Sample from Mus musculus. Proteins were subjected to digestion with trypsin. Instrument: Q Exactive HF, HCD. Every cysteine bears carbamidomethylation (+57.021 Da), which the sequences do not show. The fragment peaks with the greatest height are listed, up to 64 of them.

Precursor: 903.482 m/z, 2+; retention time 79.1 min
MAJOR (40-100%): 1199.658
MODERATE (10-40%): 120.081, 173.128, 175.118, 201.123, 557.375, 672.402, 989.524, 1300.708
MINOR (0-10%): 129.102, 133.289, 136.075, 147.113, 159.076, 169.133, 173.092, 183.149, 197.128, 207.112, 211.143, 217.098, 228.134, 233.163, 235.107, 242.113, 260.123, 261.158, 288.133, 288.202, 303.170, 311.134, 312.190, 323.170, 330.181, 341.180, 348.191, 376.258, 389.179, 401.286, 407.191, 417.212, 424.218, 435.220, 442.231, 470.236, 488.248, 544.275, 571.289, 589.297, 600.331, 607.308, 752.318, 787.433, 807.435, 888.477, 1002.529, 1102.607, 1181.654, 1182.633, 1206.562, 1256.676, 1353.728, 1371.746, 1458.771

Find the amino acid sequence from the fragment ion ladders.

Precursor m/z = 903.482, charge = 2+, neutral mass = 1804.949 Da.

y series read C-terminus first; origin at water plus a proton (19.018):
y1 175.118: +156.100 = R
y2 288.202: +113.084 = L/I
y3 401.286: +113.084 = L/I
y ion 557.375: +156.089 = maybe R, or G + V; order not shown
y ion 672.402: +115.027 = D
y ion 787.433: +115.031 = D
y ion 888.477: +101.044 = T
y ion 989.524: +101.047 = T
y ion 1102.607: +113.083 = L/I
y ion 1199.658: +97.051 = P
y ion 1300.708: +101.050 = T
y ion 1371.746: +71.038 = A
y ion 1458.771: +87.025 = S
The last y ion falls 347.19 short of MH+, which corresponds to residues left unassigned

b ladder, starting at 1.007 for a proton, read from the N-terminus:
b2 201.123: +200.116 = maybe L/I + S, or T + V; order not shown
b3 348.191: +147.068 = F
b4 435.220: +87.029 = S
b6 607.308: +172.088 = maybe A + T; order not shown

Together the steps give [gap 200.116]FSATPLTTDD[gap 156.089]LLR, with each open stretch written as its mass. L = Leu or Ile.

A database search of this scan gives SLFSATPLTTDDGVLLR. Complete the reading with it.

200.116 = SL (calculated 200.116)
156.089 = GV (calculated 156.090)
Peptide mass: 1804.957 Da (calculated).

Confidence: confident
Peak assignments: 1199.658 (y11), 120.081 (immonium F), 557.375 (y5), 173.128 (a2), 201.123 (b2), 1300.708 (y12), 989.524 (y9), 672.402 (y6), 175.118 (y1), 1458.771 (y14), 888.477 (y8), 1371.746 (y13), 348.191 (b3), 235.107 (internal FS), 1102.607 (y10), 183.149 (internal PL-CO), 217.098 (internal FS-H2O), 417.212 (b4-H2O), 233.163 (internal LF-CO), 600.331 (y11²⁺), 242.113 (internal SAT-H2O), 260.123 (internal SAT), 330.181 (b3-H2O), 211.143 (internal PL), 488.248 (b5-H2O), 1181.654 (y11-H2O), 401.286 (y3), 787.433 (y7), 407.191 (internal FSAT), 261.158 (internal LF), 589.297 (b6-H2O), 288.202 (y2), 173.092 (internal AT), 435.220 (b4), 607.308 (b6), 159.076 (internal SA), 207.112 (internal FS-CO), 312.190 (internal TPL), 1353.728 (y13-H2O), 1182.633 (y11-NH3)